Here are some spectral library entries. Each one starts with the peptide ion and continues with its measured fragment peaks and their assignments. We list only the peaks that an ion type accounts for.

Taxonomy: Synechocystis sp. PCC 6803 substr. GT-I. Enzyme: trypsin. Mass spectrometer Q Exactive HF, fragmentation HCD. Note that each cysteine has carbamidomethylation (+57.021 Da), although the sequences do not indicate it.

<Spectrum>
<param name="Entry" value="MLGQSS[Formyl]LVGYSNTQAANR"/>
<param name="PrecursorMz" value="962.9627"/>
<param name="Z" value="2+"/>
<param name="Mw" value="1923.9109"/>
<mz_values>175.119 186.087 217.137 245.132 273.119 289.162 299.171 302.153 360.199 386.202 415.219 430.212 431.236 517.245 559.294 660.343 774.385 861.417 1024.481 1063.491 1064.481 1081.502 1163.543 1180.571 1293.655 1408.682 1495.714 1680.793</mz_values>
<intensity_values>40 35 152 108 32 46 39 24 60 18 27 45 70 25 39 42 61 251 149 24 52 999 19 289 79 135 224 70</intensity_values>
<label>"y1" "internal-GQ" "a2" "b2" "internal-GQS" "y2" "internal-LGQ" "b3" "y3" "internal-LGQS" "internal-SS[Formyl]LV" "b4" "y4" "b5" "y5" "y6" "y7" "y8" "y9" "y10-H2O" "y10-NH3" "y10" "y11-NH3" "y11" "y12" "y13" "y14" "y16"</label>
</Spectrum>
Certainty: 0.90

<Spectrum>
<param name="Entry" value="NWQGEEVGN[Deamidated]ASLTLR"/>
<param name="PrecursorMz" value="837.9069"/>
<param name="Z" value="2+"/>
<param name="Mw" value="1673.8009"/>
<mz_values>129.102 157.097 159.092 175.119 273.134 284.103 301.130 389.251 429.188 589.367 660.404 678.841 775.430 832.452 931.521 1060.562 1189.606 1246.628 1357.665 1374.688</mz_values>
<intensity_values>195 317 149 171 637 112 347 101 262 118 344 160 203 999 402 344 118 875 231 235</intensity_values>
<label>"internal-VG-CO" "internal-VG" "imm W" "y1" "a2" "b2-NH3" "b2" "y3" "b3" "y5" "y6" "y13-H2O++" "y7" "y8" "y9" "y10" "y11" "y12" "y13-NH3" "y13"</label>
</Spectrum>
Certainty: 0.99

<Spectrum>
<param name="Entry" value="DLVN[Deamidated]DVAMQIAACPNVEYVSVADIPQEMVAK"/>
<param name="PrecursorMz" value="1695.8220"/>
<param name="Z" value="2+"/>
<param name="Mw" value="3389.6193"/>
<mz_values>355.161 448.259 486.202 558.241 577.302 585.271 656.306 657.309 702.344 728.345 802.413 859.387 915.500 987.447 1030.529 1100.529 1101.560 1171.556 1200.632 1242.605 1287.662 1402.638 1549.797 1678.837 1989.001 2149.035 2220.063 2291.106 2404.207</mz_values>
<intensity_values>43 49 64 42 42 72 40 54 45 69 999 58 211 98 100 116 272 68 55 74 272 82 102 115 460 196 123 187 63</intensity_values>
<label>"internal-PQE" "y4" "internal-PQEM" "b5" "y5" "internal-PQEMV" "internal-PQEMVA" "b6" "internal-PNVEYV" "b7" "y7" "b8" "y8" "b9" "y9" "b10" "y10" "b11" "y11" "b12" "y12" "b13" "y14" "y15" "y18" "y19" "y20" "y21" "y22"</label>
</Spectrum>
Certainty: 0.90